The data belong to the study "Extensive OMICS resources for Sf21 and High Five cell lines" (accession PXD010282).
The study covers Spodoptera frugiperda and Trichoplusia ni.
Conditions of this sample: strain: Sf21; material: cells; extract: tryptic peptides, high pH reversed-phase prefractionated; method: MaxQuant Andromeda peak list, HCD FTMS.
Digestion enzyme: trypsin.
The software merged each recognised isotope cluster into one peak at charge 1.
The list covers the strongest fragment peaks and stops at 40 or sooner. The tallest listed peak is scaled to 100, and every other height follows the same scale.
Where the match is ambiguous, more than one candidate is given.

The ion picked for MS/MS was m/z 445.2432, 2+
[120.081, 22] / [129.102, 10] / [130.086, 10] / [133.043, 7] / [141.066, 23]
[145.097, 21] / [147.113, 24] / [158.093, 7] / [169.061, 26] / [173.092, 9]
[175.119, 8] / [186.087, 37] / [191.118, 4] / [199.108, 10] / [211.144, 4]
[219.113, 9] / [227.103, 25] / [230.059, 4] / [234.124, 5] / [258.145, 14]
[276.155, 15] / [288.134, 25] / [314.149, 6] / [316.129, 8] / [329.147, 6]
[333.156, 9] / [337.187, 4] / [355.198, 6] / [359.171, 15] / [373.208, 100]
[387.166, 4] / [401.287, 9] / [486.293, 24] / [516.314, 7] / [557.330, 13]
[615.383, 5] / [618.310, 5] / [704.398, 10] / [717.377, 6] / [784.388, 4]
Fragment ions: {"Imm-F": 120.081, "y1-H2O": 129.102, "y1-NH3": 130.086, "y1": 147.113, "a2": 158.093, "b2-NH3": 169.061, "b2": 186.087, "internal-FA-CO": 191.118, "internal-PE-CO": 199.108, "internal-LP": 211.144, "internal-FA": 219.113, "internal-PE": 227.103, "y2-H2O": 258.145, "y2": 276.155, "b3-NH3": 316.129, "b3": 333.156, "y3-H2O": 355.198, "y3": 373.208, "b4-NH3": 387.166, "y4": 486.293, "y5": 557.330, "y6": 704.398}
Candidate: ANFALPEK [99%]
Elemental formula: C41H64N10O12
Error: +1.5 ppm
Explained intensity: 70%
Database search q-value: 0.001
Measured neutral mass: 888.472 Da
Order not shown by the fragments: A1-N2